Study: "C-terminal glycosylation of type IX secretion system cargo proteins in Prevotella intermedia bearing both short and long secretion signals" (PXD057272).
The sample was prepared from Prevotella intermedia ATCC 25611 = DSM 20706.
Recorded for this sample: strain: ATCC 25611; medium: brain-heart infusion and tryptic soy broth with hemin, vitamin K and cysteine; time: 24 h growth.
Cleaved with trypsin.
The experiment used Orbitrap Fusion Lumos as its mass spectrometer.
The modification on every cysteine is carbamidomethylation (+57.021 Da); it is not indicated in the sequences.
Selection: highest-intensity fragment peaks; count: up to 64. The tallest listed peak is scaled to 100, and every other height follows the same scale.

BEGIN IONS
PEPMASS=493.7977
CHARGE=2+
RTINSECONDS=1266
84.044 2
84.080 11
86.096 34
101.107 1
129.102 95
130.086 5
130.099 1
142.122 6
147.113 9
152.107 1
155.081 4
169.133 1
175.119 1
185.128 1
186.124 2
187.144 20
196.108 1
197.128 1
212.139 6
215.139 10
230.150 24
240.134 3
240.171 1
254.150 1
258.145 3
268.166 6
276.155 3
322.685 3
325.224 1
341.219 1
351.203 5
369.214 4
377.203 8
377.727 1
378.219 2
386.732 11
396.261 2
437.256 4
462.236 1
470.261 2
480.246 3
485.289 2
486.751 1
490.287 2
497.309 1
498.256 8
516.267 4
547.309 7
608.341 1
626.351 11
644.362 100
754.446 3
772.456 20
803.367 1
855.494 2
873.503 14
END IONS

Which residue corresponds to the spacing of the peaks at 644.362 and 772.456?
A residue mass of 128.095, that of lysine (K), matches the observed gap of 128.094.

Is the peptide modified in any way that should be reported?
None.

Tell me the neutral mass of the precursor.
Applying (m/z − 1.00728) × 2 yields 985.581 Da.

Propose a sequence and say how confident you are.
ITKPGLTEK, probability 0.99

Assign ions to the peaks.
- 644.36: y6
- 129.10: y1-H2O
- 86.10: imm(L/I)
- 230.15: int TK
- 772.46: y7
- 187.14: a2
- 873.50: y8
- 84.08: imm(K-NH3)
- 386.73: y7++
- 626.35: y6-H2O
- 215.14: b2
- 147.11: y1
- 377.20: y3
- 498.26: int PGLTE
- 547.31: y5
- 212.14: int TK-H2O
- 268.17: int PGL
- 130.09: y1-NH3
- 369.21: int PGLT
- 437.26: y8++
- 155.08: int PG
- 258.15: y2-H2O
- 322.69: y6++
- 754.45: y7-H2O
- 276.16: y2
- 378.22: y7-NH3++
- 490.29: y4
- 84.04: imm(E-H2O)
- 485.29: precursor-NH3++
- 396.26: int KPGL
- 855.49: y8-H2O
- 325.22: b3-H2O
- 497.31: b5
- 101.11: imm(K)
- 197.13: b2-H2O
- 377.73: y7-H2O++